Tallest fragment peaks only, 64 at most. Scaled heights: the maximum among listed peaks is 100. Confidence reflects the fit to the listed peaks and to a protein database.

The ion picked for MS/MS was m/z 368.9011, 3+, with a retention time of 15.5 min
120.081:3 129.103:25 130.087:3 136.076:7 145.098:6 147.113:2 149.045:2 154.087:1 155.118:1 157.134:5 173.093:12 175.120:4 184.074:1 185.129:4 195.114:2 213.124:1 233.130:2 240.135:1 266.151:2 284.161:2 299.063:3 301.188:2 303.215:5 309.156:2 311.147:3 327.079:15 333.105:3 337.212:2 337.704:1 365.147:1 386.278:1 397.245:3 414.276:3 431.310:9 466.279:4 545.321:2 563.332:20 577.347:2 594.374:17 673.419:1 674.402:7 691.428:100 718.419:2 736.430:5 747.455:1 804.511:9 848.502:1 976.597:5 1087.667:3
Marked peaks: 147.113 y1 | 303.215 y2 | 431.310 y3 | 594.374 y4 | 691.428 y5 | 804.511 y6 | 976.597 y8 | 301.188 b3 | 414.276 b4 | 129.103 y1-18 | 130.087 y1-17 | 577.347 y4-17 | 674.402 y5-17 | 337.704 y5-17^2 | 213.124 b2-17 | 284.161 b3-17 | 397.245 b4-17 | 386.278 a4 | 145.098 internal-TA-28 | 157.134 internal-AI-28 | 173.093 internal-TA | 185.129 internal-AI | 545.321 internal-PYKR | 136.076 immonium Y
Sequence: KTAIPYKRK
P(correct): 99%
Mods: none
Formula: C51H89N15O12
Error: -0.0 ppm
Bonds covered: 7 of 8
From protein: CD302 antigen (CD302, Q8IX05)
Location: 154-162
Observed mass: 1103.681 Da

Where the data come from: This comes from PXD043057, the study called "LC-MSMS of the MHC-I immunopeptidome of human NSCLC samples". The sample analysed here came from Homo sapiens. Recorded for this sample: material: lung tumor tissue; clinical group: non-small cell lung carcinoma; extract: MHC class I immunoprecipitation (W6/32), eluted peptides. A protease was not used on the sample before the peptides were measured. Run on orbitrap.